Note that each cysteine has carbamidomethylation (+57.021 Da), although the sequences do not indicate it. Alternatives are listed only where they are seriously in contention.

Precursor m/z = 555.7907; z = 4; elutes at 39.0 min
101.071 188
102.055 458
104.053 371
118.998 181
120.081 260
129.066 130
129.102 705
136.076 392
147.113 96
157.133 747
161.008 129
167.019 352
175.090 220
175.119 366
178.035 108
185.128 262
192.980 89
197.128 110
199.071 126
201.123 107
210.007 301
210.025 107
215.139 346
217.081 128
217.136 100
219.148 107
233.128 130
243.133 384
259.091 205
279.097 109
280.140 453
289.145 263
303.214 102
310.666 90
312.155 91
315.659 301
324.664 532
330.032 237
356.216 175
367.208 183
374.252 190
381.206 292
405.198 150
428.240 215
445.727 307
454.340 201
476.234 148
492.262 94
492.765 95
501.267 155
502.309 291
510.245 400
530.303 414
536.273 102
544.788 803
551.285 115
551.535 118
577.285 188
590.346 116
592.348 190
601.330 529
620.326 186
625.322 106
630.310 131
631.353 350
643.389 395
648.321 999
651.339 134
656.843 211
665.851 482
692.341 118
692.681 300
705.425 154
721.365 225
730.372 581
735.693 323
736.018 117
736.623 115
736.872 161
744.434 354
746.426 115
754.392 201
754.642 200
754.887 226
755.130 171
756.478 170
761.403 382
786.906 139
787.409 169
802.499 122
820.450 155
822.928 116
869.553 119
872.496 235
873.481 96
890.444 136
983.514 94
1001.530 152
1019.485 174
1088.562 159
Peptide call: (-17.03)-QRHATALEELSEQLEQAKR
Confidence: secure
Also possible: none close
Formula: C93H154N30O33; Precursor error: +1.9 ppm; Explained intensity: 61%; Protein: Myosin-10 (MYH10, P35580); Protein positions: 1199-1217; Organism: Homo sapiens; Precursor neutral mass: 2219.134 Da; Stretches of unproven order: Q1-H3
Fragment annotation:
imm(Q) 101.07
imm(E) 102.06
internal AL-CO 157.13
y1 175.12
internal AL 185.13
internal SE-H2O 199.07
internal LS 201.12
internal LE-CO 215.14
internal SE 217.08
internal LE 243.13
internal EE 259.09
b5-H2O^2 280.14
b5^2 289.15
y2 303.21
b6-H2O^2 315.66
b6^2 324.66
y3 374.25
b7^2 381.21
b3 405.20
y7-NH3^2 428.24
b8^2 445.73
b4 476.23
y8-H2O^2 492.26
y8-NH3^2 492.77
y8^2 501.27
y4 502.31
b9^2 510.25
y9-NH3^2 536.27
y9^2 544.79
prec-H2O^4 551.29
prec-NH3^4 551.54
b5 577.29
y10^2 601.33
a6 620.33
b6-H2O 630.31
y5 631.35
b6 648.32
y11-H2O^2 656.84
y11^2 665.85
y12-H2O^2 721.37
y12^2 730.37
y6 744.43
b7 761.40
y13^2 786.91
y13^2 13C 787.41
y7 872.50
b8 890.44
y8-H2O 983.51
y8 1001.53
b9 1019.49
y9 1088.56

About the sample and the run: Species of origin: Homo sapiens. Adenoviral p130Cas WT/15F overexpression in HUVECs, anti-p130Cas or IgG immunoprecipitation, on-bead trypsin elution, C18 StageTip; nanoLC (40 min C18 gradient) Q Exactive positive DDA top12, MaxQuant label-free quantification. Recorded for this sample: strain: HUVEC; material: endothelial cell lysate immunoprecipitate; genotype: p130Cas 15F mutant overexpression; treatment: VEGF; time: 10 min; extract: p130Cas IP; method: nanoLC-MS/MS Q Exactive, label-free DDA. Enzyme used for proteolysis: trypsin. Fragmentation by HCD.